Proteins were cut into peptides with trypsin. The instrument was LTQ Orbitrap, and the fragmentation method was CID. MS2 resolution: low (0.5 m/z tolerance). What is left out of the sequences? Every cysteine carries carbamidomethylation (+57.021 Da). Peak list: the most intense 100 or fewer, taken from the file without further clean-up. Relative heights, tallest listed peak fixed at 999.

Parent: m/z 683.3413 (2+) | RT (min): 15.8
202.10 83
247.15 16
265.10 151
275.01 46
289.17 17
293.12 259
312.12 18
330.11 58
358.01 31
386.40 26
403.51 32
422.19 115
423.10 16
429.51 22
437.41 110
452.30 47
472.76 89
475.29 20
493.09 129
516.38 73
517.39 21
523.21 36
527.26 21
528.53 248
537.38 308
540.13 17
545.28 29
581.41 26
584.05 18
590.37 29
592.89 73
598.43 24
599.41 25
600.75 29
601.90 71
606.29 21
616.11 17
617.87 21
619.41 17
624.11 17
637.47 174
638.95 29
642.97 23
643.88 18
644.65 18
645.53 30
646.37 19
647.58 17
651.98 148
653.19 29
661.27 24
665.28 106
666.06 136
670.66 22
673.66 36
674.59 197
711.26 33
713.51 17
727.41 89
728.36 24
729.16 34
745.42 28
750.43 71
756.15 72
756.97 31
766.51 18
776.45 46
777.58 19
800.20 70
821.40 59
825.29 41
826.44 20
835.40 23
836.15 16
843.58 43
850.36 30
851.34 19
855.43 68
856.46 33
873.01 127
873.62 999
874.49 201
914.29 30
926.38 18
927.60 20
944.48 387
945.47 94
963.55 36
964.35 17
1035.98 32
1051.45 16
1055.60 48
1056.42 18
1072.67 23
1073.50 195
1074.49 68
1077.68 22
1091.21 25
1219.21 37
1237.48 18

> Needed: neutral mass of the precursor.
1364.668 Da, found by subtracting 1.00728 from the m/z and multiplying the difference by 2.

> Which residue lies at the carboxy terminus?
Lysine (K)

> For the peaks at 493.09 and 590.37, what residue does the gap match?
The interval measures 97.28 and matches proline (P), residue mass 97.05.

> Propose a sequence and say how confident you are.
YEEAPMEIQKK
Conf.: 0.99
Other contenders: none

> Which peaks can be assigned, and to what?
516.38 = y4, 776.45 = y6, 873.62 = y7, 437.41 = y7²⁺, 944.48 = y8, 472.76 = y8²⁺, 1073.50 = y9, 537.38 = y9²⁺, 293.12 = b2, 422.19 = b3, 493.09 = b4, 590.37 = b5, 850.36 = b7, 963.55 = b8, 855.43 = y7-H2O, 1055.60 = y9-H2O, 528.53 = y9-H2O²⁺, 475.29 = b4-H2O, 265.10 = a2, 674.59 = p-H2O²⁺, 423.10 = b3 M+1, 517.39 = y4 M+1, 777.58 = y6 M+1, 851.34 = b7 M+1, 874.49 = y7 M+1, 1056.42 = y9-H2O M+1

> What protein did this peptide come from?
Elongation factor G (fusA_1, A0A136WF04, Anaerotignum neopropionicum), residues 671 to 681.